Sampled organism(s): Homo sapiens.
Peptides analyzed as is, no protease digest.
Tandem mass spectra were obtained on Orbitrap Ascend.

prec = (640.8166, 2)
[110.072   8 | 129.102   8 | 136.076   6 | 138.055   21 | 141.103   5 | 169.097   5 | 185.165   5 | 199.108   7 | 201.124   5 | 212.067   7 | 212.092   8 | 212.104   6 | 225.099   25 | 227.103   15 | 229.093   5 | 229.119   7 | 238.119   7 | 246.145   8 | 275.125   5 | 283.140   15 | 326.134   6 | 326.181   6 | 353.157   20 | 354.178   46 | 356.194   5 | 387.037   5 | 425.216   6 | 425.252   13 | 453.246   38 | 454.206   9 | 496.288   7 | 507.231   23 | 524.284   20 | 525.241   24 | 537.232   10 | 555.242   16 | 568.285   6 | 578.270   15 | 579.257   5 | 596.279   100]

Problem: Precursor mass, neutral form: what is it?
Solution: 1279.619 Da, the result of (m/z minus 1.00728) times 2.

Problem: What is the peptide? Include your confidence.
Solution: {"SHQTAAPEVNNI": "very high, 99%"}

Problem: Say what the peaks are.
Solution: H immonium = 110.07; int(AP-CO) = 141.10; int(AP) = 169.10; int(PE-CO) = 199.11; b2 = 225.10; int(PE) = 227.10; int(NN) = 229.09; y2-NH3 = 229.12; y2 = 246.15; b3 = 353.16; b4 = 454.21; b5-H2O = 507.23; b5 = 525.24; a6 = 568.29; b6-H2O = 578.27; b6-NH3 = 579.26; b6 = 596.28

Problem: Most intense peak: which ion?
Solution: m/z: 596.279 | Ion: b6 | Description: the first 6 residues (SHQTAA), charge 1+

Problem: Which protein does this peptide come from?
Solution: Krueppel-like factor 5 (KLF5, Q13887), residues 195 to 206.

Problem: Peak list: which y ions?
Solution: y2.